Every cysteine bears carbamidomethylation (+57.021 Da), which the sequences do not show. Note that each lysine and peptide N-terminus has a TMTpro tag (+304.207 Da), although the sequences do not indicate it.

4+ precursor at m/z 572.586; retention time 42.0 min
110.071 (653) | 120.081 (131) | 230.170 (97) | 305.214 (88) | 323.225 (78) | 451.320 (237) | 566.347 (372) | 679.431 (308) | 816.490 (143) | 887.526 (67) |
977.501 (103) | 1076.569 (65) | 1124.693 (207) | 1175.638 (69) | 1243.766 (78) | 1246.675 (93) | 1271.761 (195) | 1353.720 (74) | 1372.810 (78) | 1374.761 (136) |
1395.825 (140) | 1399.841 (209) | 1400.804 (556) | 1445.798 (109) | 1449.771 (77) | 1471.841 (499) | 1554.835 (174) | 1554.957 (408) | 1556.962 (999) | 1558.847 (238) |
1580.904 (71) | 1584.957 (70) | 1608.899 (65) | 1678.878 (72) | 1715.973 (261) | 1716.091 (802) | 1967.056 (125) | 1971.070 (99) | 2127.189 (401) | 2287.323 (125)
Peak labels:
  451.320 y1
  566.347 y2
  679.431 y3
  816.490 y4
  887.526 y5
  1124.693 b6
  1271.761 b7
  1400.804 b8
  1471.841 b9
  1608.899 b10
  1243.766 a7
  1372.810 a8
  1580.904 a10
  2287.323 prec
  110.071 Imm-H
  120.081 Imm-F
  305.214 cleaved tag
Peptide: AKGTTGFEAHIDK, 99%
Elemental formula: C84[13C]21H170N20[15N]6O29; Intensity explained: 44%; Cleavages seen: 7 of 12; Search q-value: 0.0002; Protein: Glutamate decarboxylase 2 (Gad2, Q05683); Position in protein: 461-473; Organism: Rattus norvegicus

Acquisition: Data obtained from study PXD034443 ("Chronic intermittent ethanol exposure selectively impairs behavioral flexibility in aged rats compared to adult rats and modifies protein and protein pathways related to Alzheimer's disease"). Organism: Rattus norvegicus. Conditions of this sample: material: hippocampus; time: aged (70 weeks old at start); tmt mix: ethanol gavage and water gavage rats; fraction: 9. Proteolysis was carried out with trypsin. What were the spectra measured on? Q Exactive HF.